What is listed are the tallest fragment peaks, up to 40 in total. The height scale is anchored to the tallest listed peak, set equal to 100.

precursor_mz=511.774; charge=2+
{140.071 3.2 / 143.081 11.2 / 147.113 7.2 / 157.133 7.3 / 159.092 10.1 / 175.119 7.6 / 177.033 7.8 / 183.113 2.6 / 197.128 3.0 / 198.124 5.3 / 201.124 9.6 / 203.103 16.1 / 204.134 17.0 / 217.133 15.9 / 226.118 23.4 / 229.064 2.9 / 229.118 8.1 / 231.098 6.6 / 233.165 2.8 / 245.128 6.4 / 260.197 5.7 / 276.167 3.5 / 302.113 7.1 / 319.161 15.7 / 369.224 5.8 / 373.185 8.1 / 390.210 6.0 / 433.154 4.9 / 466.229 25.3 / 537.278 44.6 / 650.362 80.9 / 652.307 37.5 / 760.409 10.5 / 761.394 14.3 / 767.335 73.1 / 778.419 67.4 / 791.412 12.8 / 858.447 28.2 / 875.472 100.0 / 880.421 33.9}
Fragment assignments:
175.119 → y1
276.167 → y2
390.210 → y3
537.278 → y4
650.362 → y5
778.419 → y6
875.472 → y7
245.128 → b2
373.185 → b3
760.409 → y6-H2O
761.394 → y6-NH3
858.447 → y7-NH3
217.133 → a2
198.124 → int(PQ-CO)
226.118 → int(PQ)
Interpretation: FPQLFNTR
Reliability: 0.99
PTMs: none
Elemental formula: C48H71N13O12
Monoisotopic mass: 1021.5345 Da
Explained intensity: 56%
Bond coverage: 7 of 7
Source protein: Transcription termination factor 3, mitochondrial (Mterf3, Q8R3J4)
Taxon: Mus musculus
Order not shown by the fragments: none

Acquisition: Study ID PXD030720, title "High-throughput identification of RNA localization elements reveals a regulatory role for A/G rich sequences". Source organism: Mus musculus. The sample: material: RNA pull-down eluate from differentiated neuronal cell lysate; extract: desthiobiotinylated RNA affinity purification. Proteins were proteolysed with trypsin. Instrument for these spectra: Q Exactive HF. Charge deconvolution was applied to those fragments whose charge was readable.